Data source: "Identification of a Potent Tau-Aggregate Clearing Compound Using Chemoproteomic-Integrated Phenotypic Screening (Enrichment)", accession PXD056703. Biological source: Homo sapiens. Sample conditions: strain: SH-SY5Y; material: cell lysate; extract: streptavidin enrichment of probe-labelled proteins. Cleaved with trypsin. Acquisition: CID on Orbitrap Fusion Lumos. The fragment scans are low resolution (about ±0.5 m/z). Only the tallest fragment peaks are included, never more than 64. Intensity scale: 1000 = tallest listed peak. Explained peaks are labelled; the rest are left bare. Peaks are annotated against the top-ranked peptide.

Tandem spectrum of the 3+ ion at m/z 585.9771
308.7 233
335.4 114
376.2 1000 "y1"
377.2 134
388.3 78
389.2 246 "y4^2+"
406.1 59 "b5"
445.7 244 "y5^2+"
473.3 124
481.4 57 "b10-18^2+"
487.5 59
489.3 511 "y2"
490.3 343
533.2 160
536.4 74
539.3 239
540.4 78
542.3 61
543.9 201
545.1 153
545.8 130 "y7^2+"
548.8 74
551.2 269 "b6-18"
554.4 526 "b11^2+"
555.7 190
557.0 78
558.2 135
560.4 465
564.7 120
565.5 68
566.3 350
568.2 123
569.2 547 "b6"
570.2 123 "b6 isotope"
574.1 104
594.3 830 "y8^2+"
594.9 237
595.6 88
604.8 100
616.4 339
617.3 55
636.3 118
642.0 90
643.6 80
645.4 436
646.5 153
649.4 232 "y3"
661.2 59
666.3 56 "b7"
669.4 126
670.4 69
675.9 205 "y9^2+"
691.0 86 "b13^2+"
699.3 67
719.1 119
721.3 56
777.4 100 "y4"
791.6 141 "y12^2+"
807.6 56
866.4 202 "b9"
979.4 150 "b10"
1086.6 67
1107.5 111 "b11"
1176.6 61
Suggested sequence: SSGSSYPSLLQC[Carbamidomethyl]LK[TMT6plex], 99%
Mods: carbamidomethylation on C12 and a TMT 6/10/11-plex tag on K14
Theoretical neutral mass: 1754.9076 Da
Error: +1.1 ppm
Intensity explained: 49%
Cleavages seen: 9 of 13
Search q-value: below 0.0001
Source protein: Trypsin (P00761)
Species: Sus scrofa